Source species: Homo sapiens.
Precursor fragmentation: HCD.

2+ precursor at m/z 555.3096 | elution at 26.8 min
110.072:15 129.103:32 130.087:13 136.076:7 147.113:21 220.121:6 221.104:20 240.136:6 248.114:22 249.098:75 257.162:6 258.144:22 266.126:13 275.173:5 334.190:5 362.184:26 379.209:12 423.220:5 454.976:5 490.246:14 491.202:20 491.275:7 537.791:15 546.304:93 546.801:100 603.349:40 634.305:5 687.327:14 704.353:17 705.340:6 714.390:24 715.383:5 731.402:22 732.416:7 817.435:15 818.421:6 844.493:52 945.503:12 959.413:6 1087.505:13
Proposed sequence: QHLQGSALQK [99%]
Mods: none
Chemical formula: C47H80N16O15
Calculated mass: 1108.5989 Da
Mass error: +5.2 ppm
Backbone bonds with an ion: 6 of 9
Protein: Coiled-coil domain-containing protein 22 (CCDC22, O60826)
Location: 153-162
Observed mass: 1108.605 Da
Interpreted peaks: 110.072 H immonium, 129.103 y1-18, 130.087 y1-17, 147.113 y1, 248.114 b2-18, 249.098 b2-17, 257.162 y2-18, 258.144 y2-17, 266.126 b2, 275.173 y2, 362.184 b3-17, 379.209 b3, 490.246 b4-17, 491.275 y9^2, 546.304 prec-18^2, 546.801 prec-17^2, 603.349 y6, 704.353 b7-18, 705.340 b7-17, 731.402 y7, 817.435 b8-18, 818.421 b8-17, 844.493 y8